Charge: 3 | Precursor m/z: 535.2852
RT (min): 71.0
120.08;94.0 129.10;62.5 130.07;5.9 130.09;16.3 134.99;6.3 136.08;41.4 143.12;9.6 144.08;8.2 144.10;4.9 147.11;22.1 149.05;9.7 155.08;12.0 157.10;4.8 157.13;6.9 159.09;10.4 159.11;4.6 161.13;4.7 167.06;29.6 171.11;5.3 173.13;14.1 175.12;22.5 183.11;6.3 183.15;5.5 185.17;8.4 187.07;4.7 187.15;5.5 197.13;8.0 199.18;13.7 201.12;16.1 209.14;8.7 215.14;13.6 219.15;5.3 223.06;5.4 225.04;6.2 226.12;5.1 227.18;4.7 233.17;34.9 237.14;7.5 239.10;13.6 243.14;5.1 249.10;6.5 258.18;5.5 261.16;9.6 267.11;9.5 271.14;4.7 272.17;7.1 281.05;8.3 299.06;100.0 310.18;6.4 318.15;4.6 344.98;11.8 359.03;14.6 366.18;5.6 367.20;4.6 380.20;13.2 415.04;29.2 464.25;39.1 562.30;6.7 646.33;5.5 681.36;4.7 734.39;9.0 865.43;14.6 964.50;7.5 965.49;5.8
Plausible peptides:
1) LFLEHVMAQAPGYK (confident, 99%)
Molecular formula: C75H114N18O19S | Share of listed intensity explained: 44% | Residues the ladder does not order: L1-F2, L3-H5, A8-A10
Peak labels: 120.08: immonium F, 129.10: y1-H2O, 130.09: y1-NH3, 136.08: immonium Y, 147.11: y1, 226.12: int(APG), 233.17: a2, 261.16: b2, 271.14: int(AQA), 310.18: y2, 318.15: int(PGY), 366.18: int(EHV), 367.20: y3, 380.20: int(LEH), 464.25: y4, 734.39: y7, 865.43: y8, 964.50: y9

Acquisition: Species in the dataset: Candidatus Kuenenia stuttgartensis and Candidatus Brocadia sapporoensis. Recorded for this sample: material: enrichment culture biomass. Digested with trypsin. Measured on Q Exactive (HCD).